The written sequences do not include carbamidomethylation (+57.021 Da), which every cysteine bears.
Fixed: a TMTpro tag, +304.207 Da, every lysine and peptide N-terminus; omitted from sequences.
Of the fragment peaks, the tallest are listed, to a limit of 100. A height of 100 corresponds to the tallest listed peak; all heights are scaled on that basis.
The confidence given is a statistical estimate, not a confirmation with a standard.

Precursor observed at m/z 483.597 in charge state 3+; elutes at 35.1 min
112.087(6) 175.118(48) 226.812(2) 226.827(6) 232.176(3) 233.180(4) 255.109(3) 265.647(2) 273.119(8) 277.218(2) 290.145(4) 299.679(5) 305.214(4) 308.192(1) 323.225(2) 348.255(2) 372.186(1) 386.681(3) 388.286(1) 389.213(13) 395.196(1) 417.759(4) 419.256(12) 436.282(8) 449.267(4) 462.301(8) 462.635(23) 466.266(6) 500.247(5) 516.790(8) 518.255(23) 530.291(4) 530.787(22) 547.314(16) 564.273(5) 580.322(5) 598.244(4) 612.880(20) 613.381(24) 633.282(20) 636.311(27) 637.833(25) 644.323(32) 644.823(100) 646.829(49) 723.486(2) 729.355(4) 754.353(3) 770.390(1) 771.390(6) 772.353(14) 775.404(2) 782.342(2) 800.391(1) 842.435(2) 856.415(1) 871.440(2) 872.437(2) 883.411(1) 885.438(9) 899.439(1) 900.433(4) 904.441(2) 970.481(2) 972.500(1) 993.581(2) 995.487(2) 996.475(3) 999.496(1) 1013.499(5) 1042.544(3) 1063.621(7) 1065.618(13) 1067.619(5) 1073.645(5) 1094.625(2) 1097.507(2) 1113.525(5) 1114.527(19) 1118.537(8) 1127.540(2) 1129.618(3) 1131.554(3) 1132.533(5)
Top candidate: NQLRDEVDR
Estimated confidence: very high, 99%
Mods: only the fixed ones; Formula: C53[13C]7H102N18[15N]2O21; Calculated monoisotopic mass: 1447.7704 Da; Intensity explained: 35%; Order not shown by the fragments: none
Fragment annotation: 112.09 -> Imm-R-NH3 | 175.12 -> y1 | 273.12 -> y2-NH3 | 290.15 -> y2 | 305.21 -> cleaved tag | 372.19 -> y3-NH3 | 386.68 -> y6-NH3 2+ | 389.21 -> y3 | 395.20 -> y6 2+ | 419.26 -> b1 | 466.27 -> b5 2+ | 500.25 -> y4-H2O | 518.26 -> y4 | 530.29 -> b2-NH3 | 530.79 -> b6 2+ | 547.31 -> b2 | 580.32 -> b7 2+ | 633.28 -> y5 | 637.83 -> b8 2+ | 772.35 -> y6-NH3 | 885.44 -> y7-NH3 | 1013.50 -> y8-NH3

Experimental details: Digestion enzyme: trypsin. The instrument was Orbitrap Fusion Lumos.